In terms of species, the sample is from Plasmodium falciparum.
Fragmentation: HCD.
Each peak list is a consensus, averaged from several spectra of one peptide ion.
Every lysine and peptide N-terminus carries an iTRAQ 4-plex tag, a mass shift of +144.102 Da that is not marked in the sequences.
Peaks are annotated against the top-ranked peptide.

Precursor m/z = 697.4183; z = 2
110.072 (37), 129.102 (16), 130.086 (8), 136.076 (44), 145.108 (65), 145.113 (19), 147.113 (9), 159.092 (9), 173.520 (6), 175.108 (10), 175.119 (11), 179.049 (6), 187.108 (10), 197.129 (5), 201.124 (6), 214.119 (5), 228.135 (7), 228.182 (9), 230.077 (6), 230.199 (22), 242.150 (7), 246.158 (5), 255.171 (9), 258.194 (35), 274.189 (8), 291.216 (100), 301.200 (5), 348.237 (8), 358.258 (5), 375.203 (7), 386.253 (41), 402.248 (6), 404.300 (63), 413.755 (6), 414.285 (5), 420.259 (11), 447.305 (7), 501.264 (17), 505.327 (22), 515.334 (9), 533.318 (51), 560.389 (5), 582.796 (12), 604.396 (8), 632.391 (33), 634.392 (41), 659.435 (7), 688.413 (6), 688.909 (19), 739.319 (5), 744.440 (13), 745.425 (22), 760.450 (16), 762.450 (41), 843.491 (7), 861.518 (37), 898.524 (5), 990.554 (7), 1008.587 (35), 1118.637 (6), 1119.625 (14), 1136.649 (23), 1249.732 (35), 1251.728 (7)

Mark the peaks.
291.216 y1
145.108 cleaved tag
404.300 y2
533.318 b3
762.450 y5
634.392 y4
386.253 b2
258.194 b1
1008.587 y7
632.391 b4
1136.649 y8
505.327 a3
230.199 a1
745.425 y5-NH3
688.909 precursor-NH3++
760.450 b5
1119.625 y8-NH3
744.440 y5-H2O
515.334 y3-H2O
274.189 y1-NH3
604.396 a4
843.491 b6-H2O
228.135 int(VQ)
375.203 int(QFV)
688.413 precursor-H2O++
1118.637 y8-H2O
358.258 a2

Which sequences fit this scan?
{"LQFVQTELK": "99%"}

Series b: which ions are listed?
b1, b2, b3, b4 and b5.